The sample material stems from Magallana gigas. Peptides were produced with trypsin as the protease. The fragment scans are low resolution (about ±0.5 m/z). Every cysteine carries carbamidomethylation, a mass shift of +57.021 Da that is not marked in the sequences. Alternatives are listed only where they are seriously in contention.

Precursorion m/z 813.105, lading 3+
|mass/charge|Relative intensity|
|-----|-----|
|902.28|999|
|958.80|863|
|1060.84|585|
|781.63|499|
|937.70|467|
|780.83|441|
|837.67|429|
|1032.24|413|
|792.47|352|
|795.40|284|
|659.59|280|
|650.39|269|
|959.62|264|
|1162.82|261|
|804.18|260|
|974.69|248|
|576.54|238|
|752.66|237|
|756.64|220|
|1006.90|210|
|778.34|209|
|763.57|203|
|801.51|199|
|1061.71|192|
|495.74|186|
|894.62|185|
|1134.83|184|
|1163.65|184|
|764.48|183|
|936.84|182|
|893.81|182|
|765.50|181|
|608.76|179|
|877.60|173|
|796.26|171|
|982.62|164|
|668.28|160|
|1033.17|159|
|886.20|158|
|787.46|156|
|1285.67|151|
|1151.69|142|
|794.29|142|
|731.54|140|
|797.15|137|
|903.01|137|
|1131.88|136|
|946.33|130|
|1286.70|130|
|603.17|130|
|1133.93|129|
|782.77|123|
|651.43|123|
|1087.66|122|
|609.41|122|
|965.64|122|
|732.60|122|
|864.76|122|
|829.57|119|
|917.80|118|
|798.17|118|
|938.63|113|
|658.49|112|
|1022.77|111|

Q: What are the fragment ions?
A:
y11++ 608.76
y6-H2O+ or y12-H2O++ 650.39
y12++ 659.59
y6+ 668.28
y14++ 752.66
y15++ 780.83
y16++ 837.67
b8+ 877.60
y17++ 902.28
y18++ 958.80
y19++ 1032.24
y20++ 1060.84
y22++ 1162.82

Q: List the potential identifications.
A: IGFGFIEIGSVTPEPQPGNPKPR
Reliability: 90%

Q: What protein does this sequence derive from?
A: Dihydroorotate dehydrogenase (quinone), mitochondrial (A0A8W8JQE0), residues 116 to 138; the same sequence is also encoded elsewhere (other genes: 2).